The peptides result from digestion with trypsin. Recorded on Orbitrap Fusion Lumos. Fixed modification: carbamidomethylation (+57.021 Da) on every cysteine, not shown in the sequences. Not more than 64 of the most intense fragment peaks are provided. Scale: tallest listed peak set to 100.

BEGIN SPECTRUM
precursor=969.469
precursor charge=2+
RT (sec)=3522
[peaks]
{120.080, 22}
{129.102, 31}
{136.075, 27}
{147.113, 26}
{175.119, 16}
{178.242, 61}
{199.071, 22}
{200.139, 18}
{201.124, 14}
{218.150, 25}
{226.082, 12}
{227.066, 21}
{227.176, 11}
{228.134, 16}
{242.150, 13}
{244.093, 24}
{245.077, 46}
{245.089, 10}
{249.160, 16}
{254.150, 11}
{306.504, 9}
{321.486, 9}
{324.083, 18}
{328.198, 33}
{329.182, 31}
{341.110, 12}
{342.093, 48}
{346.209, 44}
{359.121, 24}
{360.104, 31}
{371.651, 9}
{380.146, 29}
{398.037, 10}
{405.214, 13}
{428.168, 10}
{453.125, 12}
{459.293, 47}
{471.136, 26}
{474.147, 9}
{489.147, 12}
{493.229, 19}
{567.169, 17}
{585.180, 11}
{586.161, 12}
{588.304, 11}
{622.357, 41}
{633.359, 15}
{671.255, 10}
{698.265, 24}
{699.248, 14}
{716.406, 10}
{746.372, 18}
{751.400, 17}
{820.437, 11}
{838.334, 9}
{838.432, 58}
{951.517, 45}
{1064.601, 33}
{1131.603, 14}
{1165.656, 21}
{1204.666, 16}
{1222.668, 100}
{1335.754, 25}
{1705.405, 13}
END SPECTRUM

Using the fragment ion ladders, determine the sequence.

Since the precursor at m/z 969.469 has charge 2+, its neutral mass is 1936.923 Da.

y series (read from the C-terminus; start 19.018, water plus a proton):
y1 147.113: +128.095 = K
y2 218.150: +71.037 = A
y3 346.209: +128.059 = Q
y4 459.293: +113.084 = L/I
y5 622.357: +163.064 = Y
y6 751.400: +129.043 = E
y7 838.432: +87.032 = S
y8 951.517: +113.085 = L/I
y9 1064.601: +113.084 = L/I
y10 1165.656: +101.055 = T
y11 1222.668: +57.012 = G
y12 1335.754: +113.086 = L/I
MH+ minus the last y ion: 602.18 = a gap that this step does not resolve

b series, N-terminal residue first, counted from a proton (1.007):
b2 245.077: +244.070 = possibly D + E, or M(+15.99) + P
b3 360.104: +115.027 = D
b4 489.147: +129.043 = E

Across the two ladders, b 489.147 to the complement of y 1335.754: 114.04 = N

Combined: {244.070}DENLGTLLSEYLQAK. These steps give only the mass of each gap. L = Leu or Ile.

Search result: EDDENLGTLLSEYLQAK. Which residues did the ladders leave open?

The gap of 244.070 is ED, calculated 244.070.
Peptide mass: 1936.927 Da (calculated).

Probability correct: 0.99
Explained peaks: {"y11+": 1222.668, "y7+": 838.432, "b3-H2O+": 342.093, "y4+": 459.293, "b2+": 245.077, "y8+": 951.517, "y3+": 346.209, "y5+": 622.357, "y9+": 1064.601, "y3-H2O+": 328.198, "b3+": 360.104, "y1-H2O+": 129.102, "y3-NH3+": 329.182, "internal SEY": 380.146, "imm Y": 136.075, "b4-H2O+": 471.136, "y1+": 147.113, "y12+": 1335.754, "y2+": 218.150, "b6-H2O+": 698.265, "internal DEN": 359.121, "internal EN": 244.093, "y10+": 1165.656, "b2-H2O+": 227.066, "internal LSEY": 493.229, "y2-H2O+": 200.139, "y6+": 751.400, "internal NL": 228.134, "y11-H2O+": 1204.666, "b6-NH3+": 699.248, "y2-NH3+": 201.124, "internal LQ": 242.150, "internal YLQ": 405.214, "b4+": 489.147, "internal DEN-H2O": 341.110, "b5-NH3+": 586.161, "internal EN-H2O": 226.082, "internal LL": 227.176, "b5-H2O+": 585.180, "internal DDEN": 474.147}